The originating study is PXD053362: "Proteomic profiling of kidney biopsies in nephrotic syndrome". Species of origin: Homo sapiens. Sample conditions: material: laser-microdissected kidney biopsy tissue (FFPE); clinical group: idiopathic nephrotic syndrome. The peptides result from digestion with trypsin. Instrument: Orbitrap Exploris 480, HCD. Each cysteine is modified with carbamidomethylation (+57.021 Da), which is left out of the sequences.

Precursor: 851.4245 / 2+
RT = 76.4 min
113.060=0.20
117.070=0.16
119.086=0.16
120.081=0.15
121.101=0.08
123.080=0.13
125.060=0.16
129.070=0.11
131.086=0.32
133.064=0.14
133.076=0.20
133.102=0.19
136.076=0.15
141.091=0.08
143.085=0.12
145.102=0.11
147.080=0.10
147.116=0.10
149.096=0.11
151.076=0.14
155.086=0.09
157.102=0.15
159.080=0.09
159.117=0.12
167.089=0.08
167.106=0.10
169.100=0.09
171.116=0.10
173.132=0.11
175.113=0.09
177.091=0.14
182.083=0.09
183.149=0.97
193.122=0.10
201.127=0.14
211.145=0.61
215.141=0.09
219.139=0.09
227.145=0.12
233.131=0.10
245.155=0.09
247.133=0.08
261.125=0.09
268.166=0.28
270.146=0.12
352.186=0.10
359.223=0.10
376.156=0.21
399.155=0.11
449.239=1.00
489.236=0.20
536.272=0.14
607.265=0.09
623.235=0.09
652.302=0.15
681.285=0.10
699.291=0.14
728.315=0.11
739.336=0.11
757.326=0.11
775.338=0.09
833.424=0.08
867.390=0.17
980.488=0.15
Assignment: M[Oxidation]LDLYSQISSVPIGY - 99%
PTMs: oxidation on M1
Elemental formula: C77H120N16O25S
Theoretical neutral mass: 1700.8331 Da
Share of listed intensity explained: 27%
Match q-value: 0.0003
Species: Homo sapiens
Measured neutral mass: 1700.834 Da
Order not shown by the fragments: M1-L2, S9-V11, I13-G14
Assigned peaks: {"182.083": "y1", "352.186": "y3", "449.239": "y4", "261.125": "b2", "376.156": "b3", "489.236": "b4", "652.302": "b5", "739.336": "b6", "867.390": "b7", "980.488": "b8", "233.131": "a2", "268.166": "internal-PIG", "136.076": "imm. Y"}